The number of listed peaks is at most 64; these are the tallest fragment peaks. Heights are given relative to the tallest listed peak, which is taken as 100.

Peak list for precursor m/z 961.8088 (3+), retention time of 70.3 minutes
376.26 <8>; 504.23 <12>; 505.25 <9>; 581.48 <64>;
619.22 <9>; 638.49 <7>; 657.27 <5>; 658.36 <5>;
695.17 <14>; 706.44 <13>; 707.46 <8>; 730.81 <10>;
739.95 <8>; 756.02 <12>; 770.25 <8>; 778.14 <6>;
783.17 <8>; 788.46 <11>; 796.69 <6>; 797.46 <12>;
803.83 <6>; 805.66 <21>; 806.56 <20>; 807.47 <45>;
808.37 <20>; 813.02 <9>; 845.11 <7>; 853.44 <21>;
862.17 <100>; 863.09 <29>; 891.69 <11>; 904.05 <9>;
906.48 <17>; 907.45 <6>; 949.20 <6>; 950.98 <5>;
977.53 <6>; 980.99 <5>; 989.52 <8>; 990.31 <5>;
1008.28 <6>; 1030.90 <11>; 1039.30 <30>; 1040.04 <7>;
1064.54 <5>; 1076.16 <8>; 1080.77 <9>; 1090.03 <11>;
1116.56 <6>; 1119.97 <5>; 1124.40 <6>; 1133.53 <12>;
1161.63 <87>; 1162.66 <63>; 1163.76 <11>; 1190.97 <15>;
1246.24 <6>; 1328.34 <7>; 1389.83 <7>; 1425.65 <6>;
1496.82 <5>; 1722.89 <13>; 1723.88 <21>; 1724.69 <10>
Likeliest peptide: LVC(+57.02)SGENDNHGQIANLPSAVTSDQK(+229.16)
Assignment confidence: very strong
Molecular formula: C116[13C]4H196N35[15N]O44S
Precursor error: +0.5 ppm
Explained intensity: 60%
Bonds covered: 11 of 24
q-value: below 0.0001
Taxon: Homo sapiens
Order not fixed by the main ion series: L1-I13, S22-D23
Peak annotations: 862.17: b16++; 1161.63: y9; 581.48: y9++; 1162.66: y9 isotope; 807.47: y5; 1039.30: b20++; 805.66: b15++; 808.37: y5 isotope; 906.48: y6; 1190.97: b23++; 695.17: y11++; 1722.89: b16; 706.44: y4; 504.23: y2; 730.81: y12++; 1080.77: b21-H2O++; 989.52: b19++ or b9; 376.26: y1; 907.45: y6 isotope; 778.14: y13-H2O++; 977.53: y7; 1064.54: y8

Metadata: The analysed material came from Homo sapiens. The sample: strain: SH-SY5Y; material: cell lysate; extract: streptavidin enrichment of probe-labelled proteins. The digestion used trypsin. For these measurements the instrument was Orbitrap Fusion Lumos and fragmentation was done by CID. Expect fragment mass errors of up to 0.5 m/z.